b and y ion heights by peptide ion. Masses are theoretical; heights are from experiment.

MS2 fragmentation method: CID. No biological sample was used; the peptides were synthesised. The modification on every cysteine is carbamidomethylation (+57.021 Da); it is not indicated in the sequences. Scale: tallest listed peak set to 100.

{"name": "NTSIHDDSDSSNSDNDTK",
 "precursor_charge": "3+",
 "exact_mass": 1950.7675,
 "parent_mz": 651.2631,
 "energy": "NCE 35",
 "peakList": [[216.098, 14, "b2"], [248.160, 24, "y2"], [277.140, 1, "b5²⁺"], [303.130, 4, "b3"], [340.148, 2, "y6²⁺"], [363.187, 7, "y3"], [397.170, 26, "y7²⁺"], [416.214, 3, "b4"], [435.683, 3, "b8²⁺"], [440.686, 20, "y8²⁺"], [477.230, 17, "y4"], [484.202, 56, "y9²⁺"], [493.197, 31, "b9²⁺"], [536.713, 50, "b10²⁺"], [541.715, 16, "y10²⁺"], [553.273, 12, "b5"], [580.229, 32, "b11²⁺"], [585.231, 9, "y11²⁺"], [592.257, 43, "y5"], [637.250, 56, "b12²⁺"], [642.745, 14, "y12²⁺"], [668.300, 1, "b6"], [679.289, 100, "y6"], [680.766, 66, "b13²⁺"], [738.279, 14, "b14²⁺"], [768.788, 10, "y14²⁺"], [783.327, 4, "b7"], [793.332, 57, "y7"], [795.301, 26, "b15²⁺"], [852.814, 47, "b16²⁺"], [870.359, 51, "b8"], [880.364, 30, "y8"], [903.338, 19, "b17²⁺"], [967.396, 20, "y9"], [985.386, 32, "b9"], [1072.418, 17, "b10"], [1082.423, 2, "y10"], [1159.450, 7, "b11"], [1169.455, 1, "y11"], [1273.493, 1, "b12"]]}

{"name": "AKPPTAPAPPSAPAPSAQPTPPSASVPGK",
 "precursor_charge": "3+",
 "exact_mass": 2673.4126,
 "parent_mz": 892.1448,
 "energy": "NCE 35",
 "peakList": [[297.192, 1, "b3"], [301.187, 20, "y3"], [323.182, 1, "y7²⁺"], [332.195, 1, "b7²⁺"], [367.713, 1, "b8²⁺"], [371.708, 1, "y8²⁺"], [394.245, 1, "b4"], [400.255, 1, "y4"], [416.240, 1, "b9²⁺"], [420.235, 9, "y9²⁺"], [487.287, 2, "y5"], [495.293, 2, "b5"], [508.282, 1, "b11²⁺"], [519.285, 10, "y11²⁺"], [543.801, 1, "b12²⁺"], [558.325, 1, "y6"], [566.330, 2, "b6"], [583.314, 5, "y12²⁺"], [592.327, 2, "b13²⁺"], [618.833, 1, "y13²⁺"], [627.846, 4, "b14²⁺"], [645.357, 2, "y7"], [662.349, 1, "y14²⁺"], [663.382, 1, "b7"], [676.372, 2, "b15²⁺"], [719.888, 4, "b16²⁺"], [734.420, 6, "b8"], [742.409, 3, "y8"], [746.394, 7, "y16²⁺"], [755.407, 27, "b17²⁺"], [794.920, 20, "y17²⁺"], [819.436, 81, "b18²⁺"], [830.439, 4, "y18²⁺"], [831.472, 2, "b9"], [839.462, 25, "y9"], [867.962, 2, "b19²⁺"], [873.955, 1, "y19²⁺"], [918.486, 14, "b20²⁺"], [922.481, 1, "y20²⁺"], [928.525, 1, "b10"], [940.510, 5, "y10"], [967.013, 1, "b21²⁺"], [971.007, 8, "y21²⁺"], [1006.526, 1, "y22²⁺"], [1015.539, 4, "b22²⁺"], [1015.557, 4, "b11"], [1037.563, 100, "y11"], [1055.052, 1, "y23²⁺"], [1059.055, 1, "b23²⁺"], [1086.594, 20, "b12"], [1090.571, 1, "y24²⁺"], [1094.573, 5, "b24²⁺"], [1138.089, 3, "b25²⁺"], [1165.621, 5, "y12"], [1183.647, 1, "b13"], [1189.621, 3, "y26²⁺"], [1236.658, 4, "y13"], [1238.148, 8, "y27²⁺"], [1254.684, 34, "b14"], [1264.661, 1, "b28²⁺"], [1323.690, 1, "y14"], [1351.737, 1, "b15"], [1420.743, 6, "y15"], [1438.769, 6, "b16"], [1491.780, 1, "y16"], [1509.806, 6, "b17"], [1588.833, 1, "y17"], [1637.865, 10, "b18"], [1835.965, 2, "b20"]]}

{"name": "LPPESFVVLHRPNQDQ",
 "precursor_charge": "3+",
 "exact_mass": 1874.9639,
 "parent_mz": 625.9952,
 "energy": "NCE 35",
 "peakList": [[211.144, 3, "b2"], [262.103, 1, "y2"], [308.197, 1, "b3"], [379.183, 1, "y6²⁺"], [390.162, 1, "y3"], [437.239, 1, "b4"], [447.712, 1, "y7²⁺"], [504.205, 1, "y4"], [504.254, 1, "y8²⁺"], [524.271, 1, "b5"], [553.789, 1, "y9²⁺"], [560.313, 1, "b10²⁺"], [601.258, 1, "y5"], [603.323, 1, "y10²⁺"], [638.364, 1, "b11²⁺"], [671.340, 1, "b6"], [676.857, 1, "y11²⁺"], [686.890, 1, "b12²⁺"], [720.373, 1, "y12²⁺"], [743.912, 1, "b13²⁺"], [757.359, 1, "y6"], [770.408, 1, "b7"], [784.894, 1, "y13²⁺"], [807.941, 1, "b14²⁺"], [833.421, 100, "y14²⁺"], [865.455, 4, "b15²⁺"], [869.477, 1, "b8"], [881.947, 4, "y15²⁺"], [894.418, 1, "y7"], [982.561, 1, "b9"], [1007.502, 1, "y8"], [1106.570, 1, "y9"], [1119.620, 1, "b10"], [1205.639, 1, "y10"], [1275.721, 1, "b11"], [1352.707, 1, "y11"], [1439.739, 1, "y12"], [1486.817, 1, "b13"]]}

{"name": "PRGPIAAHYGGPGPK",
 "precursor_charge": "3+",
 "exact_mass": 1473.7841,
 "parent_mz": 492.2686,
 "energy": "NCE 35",
 "peakList": [[147.113, 3, "y1"], [156.095, 1, "b3²⁺"], [204.621, 1, "b4²⁺"], [228.134, 1, "y5²⁺"], [244.166, 6, "y2"], [254.161, 4, "b2"], [261.163, 5, "b5²⁺"], [296.682, 2, "b6²⁺"], [301.187, 6, "y3"], [311.183, 1, "b3"], [332.200, 3, "b7²⁺"], [338.177, 1, "y7²⁺"], [398.240, 6, "y4"], [400.730, 67, "b8²⁺"], [406.706, 42, "y8²⁺"], [408.235, 2, "b4"], [442.225, 10, "y9²⁺"], [455.261, 7, "y5"], [477.743, 10, "y10²⁺"], [482.262, 39, "b9²⁺"], [510.772, 5, "b10²⁺"], [512.283, 61, "y6"], [521.319, 6, "b5"], [534.285, 1, "y11²⁺"], [539.283, 9, "b11²⁺"], [582.812, 4, "y12²⁺"], [587.809, 3, "b12²⁺"], [592.357, 18, "b6"], [611.322, 13, "y13²⁺"], [616.320, 22, "b13²⁺"], [663.394, 74, "b7"], [675.346, 100, "y7"], [689.373, 23, "y14²⁺"], [800.453, 5, "b8"], [812.405, 13, "y8"], [883.442, 2, "y9"], [954.479, 1, "y10"], [963.516, 1, "b9"], [1020.537, 1, "b10"], [1067.563, 1, "y11"], [1077.559, 1, "b11"], [1164.616, 1, "y12"], [1221.637, 1, "y13"], [1231.633, 1, "b13"]]}

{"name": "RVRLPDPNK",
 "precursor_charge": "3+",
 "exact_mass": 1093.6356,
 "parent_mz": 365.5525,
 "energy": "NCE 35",
 "peakList": [[131.081, 1, "y2²⁺"], [147.113, 7, "y1"], [206.643, 17, "b3²⁺"], [237.121, 1, "y4²⁺"], [256.177, 2, "b2"], [261.156, 4, "y2"], [263.185, 5, "b4²⁺"], [285.648, 2, "y5²⁺"], [311.711, 10, "b5²⁺"], [342.190, 3, "y6²⁺"], [358.208, 100, "y3"], [369.224, 53, "b6²⁺"], [412.278, 1, "b3"], [417.751, 8, "b7²⁺"], [420.240, 1, "y7²⁺"], [469.775, 1, "y8²⁺"], [473.235, 1, "y4"], [474.772, 81, "b8²⁺"], [525.362, 1, "b4"], [570.288, 2, "y5"], [622.415, 3, "b5"], [683.372, 1, "y6"], [737.442, 1, "b6"]]}

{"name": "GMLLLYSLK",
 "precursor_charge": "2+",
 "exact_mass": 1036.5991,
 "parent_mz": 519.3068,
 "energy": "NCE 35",
 "peakList": [[147.113, 1, "y1"], [189.069, 18, "b2"], [255.650, 1, "y4²⁺"], [260.197, 5, "y2"], [302.153, 41, "b3"], [312.192, 1, "y5²⁺"], [347.229, 35, "y3"], [415.237, 46, "b4"], [425.276, 38, "y7²⁺"], [490.796, 4, "y8²⁺"], [510.292, 100, "y4"], [528.321, 28, "b5"], [623.376, 72, "y5"], [691.385, 33, "b6"], [736.460, 78, "y6"], [778.417, 7, "b7"], [849.544, 68, "y7"], [891.501, 8, "b8"]]}

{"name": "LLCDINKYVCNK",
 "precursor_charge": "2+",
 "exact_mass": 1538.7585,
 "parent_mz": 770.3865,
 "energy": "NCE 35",
 "peakList": [[227.175, 2, "b2"], [261.156, 6, "y2"], [387.206, 8, "b3"], [406.210, 1, "y6²⁺"], [421.186, 25, "y3"], [429.231, 1, "b7²⁺"], [463.232, 1, "y7²⁺"], [502.233, 17, "b4"], [520.255, 21, "y4"], [560.297, 1, "b9²⁺"], [577.287, 10, "y9²⁺"], [615.317, 8, "b5"], [640.312, 6, "b10²⁺"], [657.302, 100, "y10²⁺"], [683.318, 30, "y5"], [697.334, 3, "b11²⁺"], [713.844, 19, "y11²⁺"], [729.360, 10, "b6"], [811.413, 12, "y6"], [857.455, 6, "b7"], [925.456, 36, "y7"], [1020.518, 17, "b8"], [1038.540, 19, "y8"], [1119.587, 40, "b9"], [1153.567, 20, "y9"], [1279.617, 13, "b10"], [1313.598, 18, "y10"], [1393.660, 7, "b11"], [1426.682, 1, "y11"]]}

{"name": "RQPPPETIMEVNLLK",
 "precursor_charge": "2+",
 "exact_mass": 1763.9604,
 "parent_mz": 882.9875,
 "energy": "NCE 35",
 "peakList": [[260.197, 5, "y2"], [285.167, 10, "b2"], [373.281, 7, "y3"], [382.220, 3, "b3"], [403.711, 2, "b7²⁺"], [460.253, 8, "b8²⁺"], [479.272, 2, "b4"], [480.283, 1, "y8²⁺"], [487.324, 10, "y4"], [525.774, 9, "b9²⁺"], [576.325, 5, "b5"], [586.392, 14, "y5"], [590.295, 48, "b10²⁺"], [595.328, 2, "y10²⁺"], [639.829, 34, "b11²⁺"], [643.855, 1, "y11²⁺"], [692.381, 4, "y12²⁺"], [696.851, 38, "b12²⁺"], [705.368, 16, "b6"], [715.435, 7, "y6"], [740.908, 6, "y13²⁺"], [753.393, 100, "b13²⁺"], [804.937, 1, "y14²⁺"], [806.416, 9, "b7"], [809.935, 26, "b14²⁺"], [846.475, 17, "y7"], [919.500, 27, "b8"], [959.559, 5, "y8"], [1050.540, 22, "b9"], [1060.607, 10, "y9"], [1179.583, 40, "b10"], [1189.650, 1, "y10"], [1278.651, 32, "b11"], [1286.702, 4, "y11"], [1383.755, 3, "y12"], [1392.694, 19, "b12"], [1480.808, 32, "y13"], [1505.778, 25, "b13"], [1608.867, 4, "y14"], [1618.862, 18, "b14"]]}